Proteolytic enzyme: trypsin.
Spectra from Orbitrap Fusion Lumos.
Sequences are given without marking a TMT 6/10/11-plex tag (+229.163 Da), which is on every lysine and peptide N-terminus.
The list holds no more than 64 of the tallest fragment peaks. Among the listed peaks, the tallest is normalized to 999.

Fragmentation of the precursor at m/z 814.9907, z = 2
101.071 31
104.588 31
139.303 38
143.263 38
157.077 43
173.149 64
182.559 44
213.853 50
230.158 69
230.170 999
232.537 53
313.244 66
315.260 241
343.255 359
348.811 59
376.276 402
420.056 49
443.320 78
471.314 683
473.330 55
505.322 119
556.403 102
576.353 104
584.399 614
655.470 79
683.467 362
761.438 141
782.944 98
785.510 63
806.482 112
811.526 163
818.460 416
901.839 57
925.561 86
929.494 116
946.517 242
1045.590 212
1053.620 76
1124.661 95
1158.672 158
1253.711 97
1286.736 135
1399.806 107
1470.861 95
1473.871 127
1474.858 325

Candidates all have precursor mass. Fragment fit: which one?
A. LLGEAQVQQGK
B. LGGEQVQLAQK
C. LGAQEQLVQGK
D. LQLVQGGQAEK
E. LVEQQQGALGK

Answer: D

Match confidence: firm, 99%
Annotated peaks: 101.071 -> immonium Q | 230.170 -> intact tag | 315.260 -> a1 | 343.255 -> b1 | 376.276 -> y1 | 443.320 -> a2 | 471.314 -> b2 | 505.322 -> y2 | 556.403 -> a3 | 576.353 -> y3 | 584.399 -> b3 | 655.470 -> a4 | 683.467 -> b4 | 761.438 -> y5 | 806.482 -> precursor-NH3++ | 811.526 -> b5 | 818.460 -> y6 | 925.561 -> b7 | 929.494 -> y7-NH3 | 946.517 -> y7 | 1045.590 -> y8 | 1053.620 -> b8 | 1124.661 -> b9 | 1158.672 -> y9 | 1253.711 -> b10 | 1286.736 -> y10